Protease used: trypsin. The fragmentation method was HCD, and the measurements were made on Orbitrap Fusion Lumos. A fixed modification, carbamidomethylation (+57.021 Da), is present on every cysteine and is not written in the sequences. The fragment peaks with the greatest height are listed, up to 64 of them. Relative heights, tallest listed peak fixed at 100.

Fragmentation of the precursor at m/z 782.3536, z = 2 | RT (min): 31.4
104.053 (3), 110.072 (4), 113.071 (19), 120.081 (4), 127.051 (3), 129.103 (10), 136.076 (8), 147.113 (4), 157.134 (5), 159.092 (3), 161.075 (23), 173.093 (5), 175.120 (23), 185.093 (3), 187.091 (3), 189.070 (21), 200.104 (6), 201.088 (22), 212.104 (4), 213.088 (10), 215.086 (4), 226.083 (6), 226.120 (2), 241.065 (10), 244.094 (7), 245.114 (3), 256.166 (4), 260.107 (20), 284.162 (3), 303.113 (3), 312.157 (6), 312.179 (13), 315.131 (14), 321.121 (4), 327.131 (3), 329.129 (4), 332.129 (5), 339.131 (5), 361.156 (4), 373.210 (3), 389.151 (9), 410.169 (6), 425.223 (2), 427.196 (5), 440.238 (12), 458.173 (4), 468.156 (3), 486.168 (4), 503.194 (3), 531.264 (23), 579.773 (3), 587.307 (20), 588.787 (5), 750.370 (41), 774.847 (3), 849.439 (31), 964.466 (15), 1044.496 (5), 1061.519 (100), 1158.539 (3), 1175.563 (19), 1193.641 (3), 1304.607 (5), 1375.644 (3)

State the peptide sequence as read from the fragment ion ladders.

The precursor at m/z 782.3536 with charge 2+ has a neutral mass of 1562.693 Da.

Starting from water plus a proton (19.018), the y series reads from the C-terminus:
y1 175.120: +156.102 = R
y2 312.179: +137.059 = H
y3 440.238: +128.059 = Q
y4 587.307: +147.069 = F
y5 750.370: +163.063 = Y
y6 849.439: +99.069 = V
y7 964.466: +115.027 = D
y8 1061.519: +97.053 = P
y9 1175.563: +114.044 = N
y10 1304.607: +129.044 = E
y11 1375.644: +71.037 = A
Intact peptide (MH+) less the final y ion: 188.06 = a gap that may be G + M (this step gives no order)

The b series goes from the N-terminus, and its starting value is a proton (1.007):
b2 189.070: +188.063 = a gap that may be G + M, or S + T (this step gives no order)
b3 260.107: +71.037 = A
b4 389.151: +129.044 = E
b5 503.194: +114.043 = N

Combined: <188.063>AENPDVYFQHR. These steps give only the mass of each gap.

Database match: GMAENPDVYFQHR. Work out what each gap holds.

188.063 = GM (calculated 188.062)
Peptide mass: 1562.694 Da (calculated).

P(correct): 99%
Peak labels:
mz,ion
104.053,imm. M
110.072,imm. H
120.081,imm. F
136.076,imm. Y
161.075,a2
173.093,internal AE-CO
175.120,y1
185.093,internal PD-CO
189.070,b2
201.088,internal AE
212.104,internal NP
213.088,internal PD
226.083,internal EN-H2O
244.094,internal EN
260.107,b3
312.157,internal PDV
312.179,y2
315.131,internal AEN
327.131,internal NPD
332.129,internal MAE
361.156,a4
389.151,b4
425.223,y6++
440.238,y3
486.168,b5-NH3
503.194,b5
531.264,y8++
579.773,y9-NH3++
587.307,y4
750.370,y5
849.439,y6
964.466,y7
1044.496,y8-NH3
1061.519,y8
1158.539,y9-NH3
1175.563,y9
1304.607,y10
1375.644,y11